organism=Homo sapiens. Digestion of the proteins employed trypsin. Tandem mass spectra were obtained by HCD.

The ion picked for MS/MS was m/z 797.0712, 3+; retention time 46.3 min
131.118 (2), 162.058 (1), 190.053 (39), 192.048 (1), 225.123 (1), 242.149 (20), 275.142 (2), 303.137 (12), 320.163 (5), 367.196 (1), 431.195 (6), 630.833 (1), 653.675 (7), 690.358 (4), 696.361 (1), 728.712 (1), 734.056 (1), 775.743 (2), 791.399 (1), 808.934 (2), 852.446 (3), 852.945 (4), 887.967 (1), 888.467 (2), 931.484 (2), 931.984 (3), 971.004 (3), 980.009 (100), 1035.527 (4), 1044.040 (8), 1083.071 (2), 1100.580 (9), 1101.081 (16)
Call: [Acetyl]-M[Oxidation]IQPSASGSLVGRENELSAGLSK
Certainty: very likely
Next best: none
Mass error: -1.6 ppm
Bond coverage: 8 of 22
From protein: Geminin (GMNN, O75496)
Location: 28-50
Species: Homo sapiens
Residues whose order the peaks leave open: G8-V11, G12-K23
Marked peaks: 162.058 a1, 190.053 b1, 242.149 int. IQ, 275.142 a2, 303.137 b2, 367.196 b3-CH4SO, 431.195 b3, 630.833 y12++, 653.675 y20+++, 696.361 y21+++, 734.056 y22+++, 775.743 parent-CH4SO+++, 791.399 parent-NH3+++, 808.934 y16++, 852.446 y17++, 852.945 y17++ iso1, 887.967 y18++, 888.467 y18++ iso1, 931.484 y19++, 931.984 y19++ iso1, 971.004 y20-H2O++, 980.009 y20++, 1035.527 y21-NH3++, 1044.040 y21++, 1100.580 y22++, 1101.081 y22++ iso1